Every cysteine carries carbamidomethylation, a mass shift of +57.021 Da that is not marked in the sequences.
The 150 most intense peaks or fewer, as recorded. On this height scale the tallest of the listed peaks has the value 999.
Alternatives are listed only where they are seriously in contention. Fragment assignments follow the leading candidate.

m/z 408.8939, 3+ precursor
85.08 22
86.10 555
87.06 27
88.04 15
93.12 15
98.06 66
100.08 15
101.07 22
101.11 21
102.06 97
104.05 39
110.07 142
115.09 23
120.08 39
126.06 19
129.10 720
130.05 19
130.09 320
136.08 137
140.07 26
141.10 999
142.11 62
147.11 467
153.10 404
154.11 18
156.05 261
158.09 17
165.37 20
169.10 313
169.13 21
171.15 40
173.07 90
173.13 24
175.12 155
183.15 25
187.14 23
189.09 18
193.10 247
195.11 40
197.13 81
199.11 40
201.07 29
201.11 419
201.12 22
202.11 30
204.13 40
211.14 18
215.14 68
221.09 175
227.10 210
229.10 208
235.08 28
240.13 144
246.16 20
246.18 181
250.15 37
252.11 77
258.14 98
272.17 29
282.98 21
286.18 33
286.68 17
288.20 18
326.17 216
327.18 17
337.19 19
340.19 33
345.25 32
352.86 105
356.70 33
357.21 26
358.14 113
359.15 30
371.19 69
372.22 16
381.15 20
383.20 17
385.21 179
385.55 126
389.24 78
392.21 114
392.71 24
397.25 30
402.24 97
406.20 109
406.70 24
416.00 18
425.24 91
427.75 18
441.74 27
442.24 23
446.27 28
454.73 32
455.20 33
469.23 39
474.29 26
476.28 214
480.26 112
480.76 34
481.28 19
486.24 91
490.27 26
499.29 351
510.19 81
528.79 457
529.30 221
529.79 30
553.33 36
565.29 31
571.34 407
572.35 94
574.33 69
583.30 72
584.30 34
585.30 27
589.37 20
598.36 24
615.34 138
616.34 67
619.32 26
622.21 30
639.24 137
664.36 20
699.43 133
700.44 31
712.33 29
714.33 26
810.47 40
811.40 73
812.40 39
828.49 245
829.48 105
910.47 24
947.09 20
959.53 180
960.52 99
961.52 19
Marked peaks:
  147.11 y1
  246.18 y2
  345.25 y3
  173.13 y3^2
  474.29 y4
  571.34 y5
  286.18 y5^2
  699.43 y6
  828.49 y7
  959.53 y8
  480.26 y8^2
  528.79 y9^2
  352.86 y9^3
  385.21 y10^3
  169.10 b2
  129.10 y1-18
  130.09 y1-17
  553.33 y5-18
  810.47 y7-18
  141.10 a2
  326.17 int PEV
  358.14 int PME
  425.24 int PEVV
  455.20 int PPME
  486.24 int PMEK
  101.11 imm(K)
  102.06 imm(E)
  104.05 imm(M)
  142.11 a2 M+1
  286.68 y5^2 M+1
  327.18 int PEV M+1
  359.15 int PME M+1
  385.55 y10^3 M+1
  480.76 y8^2 M+1
  529.30 y9^2 M+1
  529.79 y9^2 M+2
  572.35 y5 M+1
  700.44 y6 M+1
Likeliest peptide: APPMEKPEVVK, probability 99%
Monoisotopic mass: 1223.6584 Da
Error: +1.2 ppm
Bond coverage: 10 of 10
Protein: Small ribosomal subunit protein uS19 (RPS15, P62841)
Residues: 67-77
Species: Homo sapiens
Order taken from the database: none

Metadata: Sample species: Homo sapiens. Sample conditions: material: colon mucosa biopsy; clinical group: rheumatoid arthritis, gastrointestinal healthy; method: label-free LC-MS/MS, Q Exactive Plus, positive DDA. The data were collected using HCD fragmentation.